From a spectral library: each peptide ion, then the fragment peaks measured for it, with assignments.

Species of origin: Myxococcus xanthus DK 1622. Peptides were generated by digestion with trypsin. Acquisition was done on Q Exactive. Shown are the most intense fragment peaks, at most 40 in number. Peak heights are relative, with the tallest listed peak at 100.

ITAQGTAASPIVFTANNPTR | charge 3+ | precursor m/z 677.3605
141.103 8%
143.118 7%
159.092 7%
169.097 8%
169.134 7%
175.119 21% "y1"
183.149 28% "internal PI-CO"
186.088 16% "internal QG"
187.145 8% "a2"
197.129 26% "b2-H2O"
211.144 19% "internal PI"
215.139 19% "b2"
257.125 19% "internal AQG"
258.144 10%
276.158 8%
301.150 8% "internal TAQ"
343.199 9%
356.193 9% "y3-NH3"
373.218 25% "y3"
391.184 10%
392.202 18%
440.729 17%
487.266 12% "y4"
601.306 34% "y5"
629.659 9%
672.341 54% "y6"
692.383 9%
694.352 6%
765.389 21%
773.389 66% "y7"
783.398 44% "b9-H2O"
801.411 8% "b9"
812.430 7%
920.457 100% "y8"
974.481 16%
985.475 17%
1011.530 16% "b11"
1019.533 48% "y9"
1087.565 7%
1088.566 7%
Estimated probability: 0.99

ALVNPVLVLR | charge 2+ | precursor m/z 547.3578
84.045 6%
86.097 100% "imm L/I"
87.056 10% "imm N"
89.060 10%
90.055 18%
102.055 6%
120.081 13%
129.102 6%
133.086 7%
136.076 7%
157.133 60% "a2"
159.092 7%
159.113 12%
169.098 6%
169.133 7% "internal PV-CO"
173.128 11%
175.119 21% "y1"
185.129 79% "b2"
185.165 13% "internal LV-CO"
197.092 6%
197.128 8% "internal PV"
213.159 6% "internal LV"
214.119 21% "internal VN"
227.622 6%
239.175 6%
243.170 10%
244.173 20%
284.196 12% "b3"
348.742 26% "y6++"
353.218 5%
376.194 5%
387.271 8% "y3"
388.737 12%
396.752 8%
500.356 18% "y4"
560.314 5%
599.422 9% "y5"
696.477 76% "y6"
810.518 48% "y7"
909.585 24% "y8"
Estimated probability: 0.99